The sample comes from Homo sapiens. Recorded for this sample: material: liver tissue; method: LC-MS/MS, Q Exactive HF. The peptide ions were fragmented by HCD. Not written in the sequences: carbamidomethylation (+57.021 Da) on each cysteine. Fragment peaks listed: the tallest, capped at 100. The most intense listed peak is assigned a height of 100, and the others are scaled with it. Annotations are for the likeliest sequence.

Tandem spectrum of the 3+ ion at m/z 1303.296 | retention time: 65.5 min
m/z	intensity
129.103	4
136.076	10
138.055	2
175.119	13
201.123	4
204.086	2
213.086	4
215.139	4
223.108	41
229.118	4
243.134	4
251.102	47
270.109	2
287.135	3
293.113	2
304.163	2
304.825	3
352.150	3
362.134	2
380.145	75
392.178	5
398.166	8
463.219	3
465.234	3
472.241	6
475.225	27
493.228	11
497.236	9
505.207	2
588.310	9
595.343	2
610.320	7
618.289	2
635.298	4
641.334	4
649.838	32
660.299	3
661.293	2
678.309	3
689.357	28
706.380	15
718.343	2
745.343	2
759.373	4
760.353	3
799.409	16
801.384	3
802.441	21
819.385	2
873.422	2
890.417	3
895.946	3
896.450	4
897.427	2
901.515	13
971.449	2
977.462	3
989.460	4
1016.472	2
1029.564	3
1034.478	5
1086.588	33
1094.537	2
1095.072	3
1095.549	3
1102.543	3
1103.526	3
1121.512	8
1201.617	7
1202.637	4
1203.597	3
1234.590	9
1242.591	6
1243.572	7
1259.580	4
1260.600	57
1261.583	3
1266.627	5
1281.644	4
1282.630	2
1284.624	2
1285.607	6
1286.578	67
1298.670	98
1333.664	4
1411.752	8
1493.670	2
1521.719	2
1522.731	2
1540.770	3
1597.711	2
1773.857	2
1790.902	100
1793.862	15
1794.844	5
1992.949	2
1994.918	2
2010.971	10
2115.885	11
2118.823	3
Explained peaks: 175.119 y1 +R, 304.163 y2 +E, 475.225 y4 +GN, 588.310 y5 +I, 689.357 y6 +T, 802.441 y7 +I, 901.515 y8 +V, 1029.564 y9 +Q, 1086.588 y10 +G, 1201.617 y11 +D, 1298.670 y12 +P, 649.838 y12++, 1411.752 y13 +L, 706.380 y13++, 1790.902 y16 +SYE, 895.946 y16++, 1261.583 b10, 287.135 y2-NH3, 1281.644 y12-NH3, 1773.857 y16-NH3, 1243.572 b10-H2O, 1793.862 b33-H2O++, 201.123 int. LD-CO, 213.086 int. PD, 215.139 int. IT, 223.108 int. SY-CO, 229.118 int. LD, 243.134 int. EL, 251.102 int. SY, 270.109 int. PDG, 293.113 int. YE, 362.134 int. SYE-H2O, 380.145 int. SYE, 398.166 int. PDGQ, 493.228 int. SYEL, 497.236 int. PDGQV, 610.320 int. PDGQVI, 136.076 imm. Y, 896.450 y16++ M+1
Candidate: [+42.0106]-ALDFEQEMVRAAASSSPERSYELPDGQVITIGNER (prob. 90%)
Modified residues: acetylation on the N-terminus | Theoretical neutral mass: 3906.8694 Da | Cleavages seen: 14 of 34 | Species: Homo sapiens | Neutral mass: 3906.866 Da